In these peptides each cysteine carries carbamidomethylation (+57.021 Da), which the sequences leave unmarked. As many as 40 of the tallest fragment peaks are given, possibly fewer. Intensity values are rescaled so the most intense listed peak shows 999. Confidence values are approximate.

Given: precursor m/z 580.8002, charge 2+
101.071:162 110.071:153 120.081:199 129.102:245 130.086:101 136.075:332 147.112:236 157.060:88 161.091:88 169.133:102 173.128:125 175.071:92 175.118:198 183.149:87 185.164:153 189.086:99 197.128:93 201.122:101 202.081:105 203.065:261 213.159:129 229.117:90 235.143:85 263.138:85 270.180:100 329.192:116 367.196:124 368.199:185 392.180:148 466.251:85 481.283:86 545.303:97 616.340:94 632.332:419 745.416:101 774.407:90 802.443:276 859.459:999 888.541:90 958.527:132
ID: SDVGGLSEQIR (prob. 0.99)
Calculated mass: 1159.5833 Da; Precursor mass error: +2.2 ppm; Share of listed intensity explained: 42%; Cleavages seen: 7 of 10; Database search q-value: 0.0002; Stretches of unproven order: S1-D2, E8-I10
Annotated peaks: 101.071 -> immonium Q, 175.071 -> a2, 175.118 -> y1, 203.065 -> b2, 545.303 -> y4, 632.332 -> y5, 745.416 -> y6, 802.443 -> y7, 859.459 -> y8, 958.527 -> y9

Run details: The material is from Actinia fragacea. Cleaved with trypsin. MS/MS acquired on Q Exactive HF.